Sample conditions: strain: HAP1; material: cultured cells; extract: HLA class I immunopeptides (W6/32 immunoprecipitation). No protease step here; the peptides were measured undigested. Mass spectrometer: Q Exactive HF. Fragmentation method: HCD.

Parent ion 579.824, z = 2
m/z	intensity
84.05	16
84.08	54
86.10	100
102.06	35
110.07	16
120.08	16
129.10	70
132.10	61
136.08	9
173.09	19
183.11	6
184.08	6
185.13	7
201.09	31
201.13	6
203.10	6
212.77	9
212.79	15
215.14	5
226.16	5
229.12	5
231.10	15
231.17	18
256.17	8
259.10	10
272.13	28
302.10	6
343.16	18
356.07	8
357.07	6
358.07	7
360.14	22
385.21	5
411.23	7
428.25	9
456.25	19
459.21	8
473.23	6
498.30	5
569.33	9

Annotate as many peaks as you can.
132.10 = y1, 231.17 = y2, 201.09 = b2, 272.13 = b3, 343.16 = b4, 456.25 = b5, 569.33 = b6, 173.09 = a2, 428.25 = a5, 185.13 = internal-AL, 201.13 = internal-EV-CO, 203.10 = internal-TE-CO, 215.14 = internal-LT, 229.12 = internal-EV, 231.10 = internal-TE, 256.17 = internal-AAL, 259.10 = internal-EE, 360.14 = internal-TEE, 385.21 = internal-EAAL, 459.21 = internal-TEEV, 473.23 = internal-LTEE, 84.05 = imm. E-H2O, 86.10 = imm. L/I, 102.06 = imm. E

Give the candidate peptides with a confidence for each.
AEAALLTEEVL
ID confidence: very high

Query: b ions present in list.
b2, b3, b4, b5 and b6.

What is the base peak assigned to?
That's imm. L/I at m/z 86.10, in other words the immonium ion of leucine or isoleucine.

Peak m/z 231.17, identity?
The peak at m/z 231.17 belongs to y2, i.e. the last 2 residues (VL), charge 1+.